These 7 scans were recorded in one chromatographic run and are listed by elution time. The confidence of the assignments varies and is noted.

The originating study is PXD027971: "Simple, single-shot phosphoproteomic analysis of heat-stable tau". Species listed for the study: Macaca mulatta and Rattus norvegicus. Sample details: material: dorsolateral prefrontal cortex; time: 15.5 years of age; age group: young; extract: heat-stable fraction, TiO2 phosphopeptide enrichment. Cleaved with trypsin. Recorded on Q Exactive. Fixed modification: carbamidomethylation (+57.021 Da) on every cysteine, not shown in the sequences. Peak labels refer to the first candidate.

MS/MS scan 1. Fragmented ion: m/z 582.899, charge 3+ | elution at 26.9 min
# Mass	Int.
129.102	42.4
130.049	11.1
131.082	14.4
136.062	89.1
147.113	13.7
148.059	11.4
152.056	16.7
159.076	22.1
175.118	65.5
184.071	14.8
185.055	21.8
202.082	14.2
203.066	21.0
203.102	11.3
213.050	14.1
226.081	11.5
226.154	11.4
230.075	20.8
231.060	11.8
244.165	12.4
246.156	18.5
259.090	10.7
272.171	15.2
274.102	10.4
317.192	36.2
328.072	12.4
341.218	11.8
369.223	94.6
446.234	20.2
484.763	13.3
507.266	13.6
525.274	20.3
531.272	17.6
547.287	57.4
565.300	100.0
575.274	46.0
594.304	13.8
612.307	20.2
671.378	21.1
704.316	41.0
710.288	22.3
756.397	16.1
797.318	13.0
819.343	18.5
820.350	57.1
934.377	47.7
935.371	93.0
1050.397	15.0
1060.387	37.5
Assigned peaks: 369.22 [y3], 175.12 [y1], 710.29 [y6], 159.08 [b2], 525.27 [y5-H3PO4], 612.31 [y6-H3PO4], 272.17 [y2], 131.08 [a2], 797.32 [y7], 274.10 [b3]
Candidate: ASDSGPSSSSSSSSS(ph)PPR
Match confidence: medium
Other possibilities: ASDSGPSSSSSSSS(ph)SPPR - very low
Probable co-eluting peptide: NDDDEEEAAR, charge 2, m/z 582.23; its peaks: 230.08 [b2], 246.16 [y2], 317.19 [y3], 446.23 [y4], 575.27 [y5], 704.32 [y6], 819.34 [y7], 934.38 [y8]

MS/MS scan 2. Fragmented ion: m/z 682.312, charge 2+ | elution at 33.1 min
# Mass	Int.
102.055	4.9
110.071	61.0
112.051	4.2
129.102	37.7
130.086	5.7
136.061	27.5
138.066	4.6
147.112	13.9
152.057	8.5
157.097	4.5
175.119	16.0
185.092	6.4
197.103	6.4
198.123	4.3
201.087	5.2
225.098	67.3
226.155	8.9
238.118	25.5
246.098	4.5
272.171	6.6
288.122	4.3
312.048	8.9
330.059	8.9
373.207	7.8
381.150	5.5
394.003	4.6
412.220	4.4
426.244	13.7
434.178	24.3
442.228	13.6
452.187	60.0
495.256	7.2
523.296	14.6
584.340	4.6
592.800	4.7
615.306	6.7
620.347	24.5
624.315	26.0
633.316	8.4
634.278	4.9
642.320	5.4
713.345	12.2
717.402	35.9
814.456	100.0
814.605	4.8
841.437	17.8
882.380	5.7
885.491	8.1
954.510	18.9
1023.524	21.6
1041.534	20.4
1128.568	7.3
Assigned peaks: 814.46 [y8], 225.10 [b2], 110.07 [H immonium], 452.19 [b5-H3PO4], 717.40 [y7], 620.35 [y6], 954.51 [y10-H3PO4], 175.12 [y1], 523.30 [y5], 426.24 [y4], 633.32 [precursor-H3PO4^2], 885.49 [y9], 1128.57 [y12-H3PO4], 197.10 [a2], 381.15 [b4-H3PO4]
Candidate: HSSS(ph)APPPPPPGR
Match confidence: fairly high
Other possibilities: HSS(ph)SAPPPPPPGR - very low
Modifications: phosphorylation on S4 | Molecular formula: C56H87N18O20P | Monoisotopic mass: 1362.6082 Da | Order not fixed by the main ion series: H1-S2, S3-S4, P10-G12

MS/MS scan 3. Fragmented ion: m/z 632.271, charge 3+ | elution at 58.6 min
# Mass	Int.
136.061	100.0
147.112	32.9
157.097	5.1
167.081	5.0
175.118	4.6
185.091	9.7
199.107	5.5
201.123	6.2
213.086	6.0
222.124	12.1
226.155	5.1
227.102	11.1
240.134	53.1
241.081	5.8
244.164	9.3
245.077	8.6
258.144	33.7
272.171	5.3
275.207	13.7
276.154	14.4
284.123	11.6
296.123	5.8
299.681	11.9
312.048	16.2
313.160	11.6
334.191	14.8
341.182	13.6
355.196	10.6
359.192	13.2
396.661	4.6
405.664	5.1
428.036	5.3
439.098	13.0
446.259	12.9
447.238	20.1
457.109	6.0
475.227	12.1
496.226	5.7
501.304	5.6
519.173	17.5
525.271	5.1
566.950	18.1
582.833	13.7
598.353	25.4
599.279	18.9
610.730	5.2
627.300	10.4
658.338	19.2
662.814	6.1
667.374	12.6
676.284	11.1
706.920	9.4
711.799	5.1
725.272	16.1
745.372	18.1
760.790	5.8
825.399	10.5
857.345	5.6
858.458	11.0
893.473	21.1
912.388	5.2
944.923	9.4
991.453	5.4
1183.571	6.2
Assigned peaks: 258.14 [y2-H2O], 147.11 [y1], 658.34 [y6], 745.37 [y7], 519.17 [b8^2], 725.27 [b12^2], 276.15 [y2], 446.26 [y4], 313.16 [b3-H3PO4], 284.12 [b4^2], 676.28 [b12-H3PO4^2], 858.46 [y8], 760.79 [b13^2], 711.80 [b13-H3PO4^2], 405.66 [b7-H3PO4^2]
Candidate: SS(ph)RRS(ph)SSELSPDAVEK
Match confidence: very low
Other possibilities: SS(ph)RRSSS(ph)ELSPDAVEK - very low; SS(ph)RRSS(ph)SELSPDAVEK - very low; S(ph)SRRS(ph)SSELSPDAVEK - very low

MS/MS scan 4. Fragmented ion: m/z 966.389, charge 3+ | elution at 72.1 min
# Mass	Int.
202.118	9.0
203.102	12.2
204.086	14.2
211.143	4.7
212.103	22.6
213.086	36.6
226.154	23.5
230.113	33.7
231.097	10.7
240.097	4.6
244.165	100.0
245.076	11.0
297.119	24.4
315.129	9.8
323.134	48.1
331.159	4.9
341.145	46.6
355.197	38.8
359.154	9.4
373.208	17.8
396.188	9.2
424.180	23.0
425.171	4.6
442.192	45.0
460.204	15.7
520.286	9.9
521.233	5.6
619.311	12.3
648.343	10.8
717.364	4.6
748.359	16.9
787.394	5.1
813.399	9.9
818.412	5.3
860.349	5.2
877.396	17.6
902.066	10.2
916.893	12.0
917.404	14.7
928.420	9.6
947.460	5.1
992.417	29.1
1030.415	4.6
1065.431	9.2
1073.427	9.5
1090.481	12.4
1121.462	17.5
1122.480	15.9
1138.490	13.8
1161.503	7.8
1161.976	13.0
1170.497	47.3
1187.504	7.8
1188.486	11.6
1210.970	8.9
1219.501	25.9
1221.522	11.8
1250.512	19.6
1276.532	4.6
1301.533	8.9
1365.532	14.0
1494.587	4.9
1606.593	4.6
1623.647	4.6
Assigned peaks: 244.17 [y2], 1170.50 [b10-NH3], 341.15 [b3-H2O], 442.19 [b4-H2O], 355.20 [y3-H2O], 213.09 [b2-H2O], 230.11 [TQ internal], 992.42 [y8], 1219.50 [y20^2], 226.15 [y2-H2O], 212.10 [TQ-H2O internal], 1250.51 [y10], 373.21 [y3], 877.40 [y7], 1121.46 [y9], 748.36 [y6], 460.20 [b4], 1365.53 [y11], 619.31 [y5], 203.10 [a2], 245.08 [ED internal], 231.10 [b2], 813.40 [y7-CH4SO], 928.42 [y8-CH4SO], 359.15 [b3], 1065.43 [y18-H3PO4^2], 202.12 [TQ-CO internal], 1301.53 [y11-CH4SO], 1210.97 [y20-NH3^2], 1187.50 [b10], 1494.59 [y12], 331.16 [a3], 211.14 [PL internal], 1606.59 [y13-NH3]
Candidate: ETQTPLAT(ph)HQSEEDEEDEEM(ox)VEPK
Match confidence: medium
Other possibilities: ETQTPLATHQS(ph)EEDEEDEEM(ox)VEPK - very low

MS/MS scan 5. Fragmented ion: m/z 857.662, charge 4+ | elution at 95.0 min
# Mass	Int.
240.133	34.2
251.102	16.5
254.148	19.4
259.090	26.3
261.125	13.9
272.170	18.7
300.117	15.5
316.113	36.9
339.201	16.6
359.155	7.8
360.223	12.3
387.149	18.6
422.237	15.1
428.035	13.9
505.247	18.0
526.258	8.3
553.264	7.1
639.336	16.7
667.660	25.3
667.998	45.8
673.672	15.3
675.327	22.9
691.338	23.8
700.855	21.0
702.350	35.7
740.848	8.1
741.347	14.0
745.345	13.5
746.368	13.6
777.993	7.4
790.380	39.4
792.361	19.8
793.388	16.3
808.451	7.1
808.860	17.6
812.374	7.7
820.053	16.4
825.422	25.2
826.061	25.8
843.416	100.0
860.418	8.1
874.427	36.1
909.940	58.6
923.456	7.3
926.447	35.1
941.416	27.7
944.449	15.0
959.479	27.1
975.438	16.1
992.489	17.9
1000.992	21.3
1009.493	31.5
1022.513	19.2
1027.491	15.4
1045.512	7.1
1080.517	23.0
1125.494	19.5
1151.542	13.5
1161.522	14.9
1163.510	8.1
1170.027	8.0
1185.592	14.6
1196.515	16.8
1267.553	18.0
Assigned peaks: 843.42 [y9], 909.94 [b18^2], 790.38 [b15^2], 316.11 [b3], 874.43 [b17^2], 926.45 [y10-H3PO4], 240.13 [APA internal], 941.42 [b9], 959.48 [b19^2], 259.09 [EE internal], 675.33 [y7], 1000.99 [b20-H2O^2], 387.15 [b4], 1267.55 [y13], 1196.52 [y12], 339.20 [VPAA internal], 1027.49 [y11-H3PO4], 673.67 [b20^3], 741.35 [b14^2 isotope], 746.37 [y8], 360.22 [y4], 740.85 [b14^2], 359.16 [a4], 812.37 [b8], 1045.51 [b21^2]
Candidate: AEDAPAKEEPKQADVPAAVTAAAATT(ph)PAAEDAAAK
Match confidence: medium
Other possibilities: AEDAPAKEEPKQADVPAAVTAAAAT(ph)TPAAEDAAAK - very low

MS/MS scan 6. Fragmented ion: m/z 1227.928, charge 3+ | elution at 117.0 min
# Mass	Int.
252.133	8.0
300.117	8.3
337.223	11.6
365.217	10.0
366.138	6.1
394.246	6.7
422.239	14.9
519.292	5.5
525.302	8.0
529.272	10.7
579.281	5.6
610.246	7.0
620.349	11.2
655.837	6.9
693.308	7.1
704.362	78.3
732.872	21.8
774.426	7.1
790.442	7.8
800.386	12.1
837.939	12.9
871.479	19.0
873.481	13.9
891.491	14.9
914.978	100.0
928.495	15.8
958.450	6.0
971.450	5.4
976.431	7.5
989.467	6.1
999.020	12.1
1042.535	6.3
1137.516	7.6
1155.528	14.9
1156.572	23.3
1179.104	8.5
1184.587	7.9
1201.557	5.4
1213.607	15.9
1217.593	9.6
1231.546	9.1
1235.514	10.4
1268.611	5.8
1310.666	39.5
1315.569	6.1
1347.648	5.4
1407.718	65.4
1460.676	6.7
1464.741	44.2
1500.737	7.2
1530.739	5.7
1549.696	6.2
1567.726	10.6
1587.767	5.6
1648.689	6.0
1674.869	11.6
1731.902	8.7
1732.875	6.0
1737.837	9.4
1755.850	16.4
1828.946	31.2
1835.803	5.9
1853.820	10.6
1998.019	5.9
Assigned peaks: 914.98 [y20^2], 704.36 [y15^2], 1407.72 [y15], 1464.74 [y16], 1310.67 [y14], 1828.95 [y20], 732.87 [y16^2], 871.48 [y9], 1755.85 [b18-H3PO4], 1213.61 [y13], 928.50 [y10], 422.24 [PGPLG internal], 891.49 [b9-H3PO4], 837.94 [y18^2], 999.02 [y22^2], 1674.87 [y18], 620.35 [y6], 1853.82 [b18], 365.22 [PGPL internal], 1731.90 [y19], 300.12 [DSP internal], 252.13 [PGP internal], 525.30 [b5-H3PO4], 790.44 [b8-H3PO4], 1500.74 [b15-H3PO4], 774.43 [y8], 610.25 [PDNPAD internal], 655.84 [y14^2], 1042.54 [y23^2], 366.14 [VVS(ph) internal], 989.47 [b9], 1835.80 [b18-H2O], 1587.77 [b16-H3PO4], 519.29 [PGPLGP internal], 971.45 [b9-H2O], 1201.56 [b11]
Candidate: EKVVS(ph)PPATPDNPADSPAPGPLGPPGPMGPPGPPGPPR
Match confidence: fairly high
Modifications: phosphorylation on S5 | Molecular formula: C161H250N43O52PS | Monoisotopic mass: 3680.7698 Da | Order not fixed by the main ion series: E1-T9, P10-D11, N12-D15, P17-A18, P21-L22, G26-M28, P31-G32, P33-R38

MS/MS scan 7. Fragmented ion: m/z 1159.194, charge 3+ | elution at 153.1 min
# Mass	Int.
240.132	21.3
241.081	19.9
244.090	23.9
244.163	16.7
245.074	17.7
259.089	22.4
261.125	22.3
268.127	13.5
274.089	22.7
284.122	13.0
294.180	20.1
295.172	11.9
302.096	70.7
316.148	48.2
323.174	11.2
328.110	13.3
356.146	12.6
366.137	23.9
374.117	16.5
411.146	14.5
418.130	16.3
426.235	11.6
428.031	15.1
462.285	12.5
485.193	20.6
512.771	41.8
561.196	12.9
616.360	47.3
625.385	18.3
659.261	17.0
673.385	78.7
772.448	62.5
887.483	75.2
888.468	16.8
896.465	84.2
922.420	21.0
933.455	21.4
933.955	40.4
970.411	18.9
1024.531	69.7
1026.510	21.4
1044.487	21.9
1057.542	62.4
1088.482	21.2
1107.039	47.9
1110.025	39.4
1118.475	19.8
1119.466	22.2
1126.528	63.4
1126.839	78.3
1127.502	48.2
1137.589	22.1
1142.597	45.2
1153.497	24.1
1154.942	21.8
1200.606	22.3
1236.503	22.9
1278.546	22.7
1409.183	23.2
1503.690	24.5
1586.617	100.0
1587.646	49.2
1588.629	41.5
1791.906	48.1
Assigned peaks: 1586.62 [b16-H3PO4], 896.47 [y17^2], 673.39 [y7], 887.48 [y9], 302.10 [b3], 1024.53 [y10], 1126.53 [precursor-H3PO4^3], 772.45 [y8], 1057.54 [y20-H3PO4^2], 1791.91 [y17], 616.36 [y6], 1142.60 [y22-H3PO4^2], 512.77 [y10^2], 1153.50 [precursor-NH3^3], 244.09 [DAG internal], 1409.18 [y27-H3PO4^2], 245.07 [ED internal], 561.20 [b6], 462.29 [y4]
Candidate: GEDAGMSSEDDGLPRS(ph)PPEMSLLHDVGPGTTIK
Match confidence: fairly high
Modifications: phosphorylation on S16 | Molecular formula: C141H228N39O57PS2 | Monoisotopic mass: 3474.5320 Da | Order not fixed by the main ion series: G1-D3, A4-M6, S7-S16, P17-L23, P28-G29, T30-K33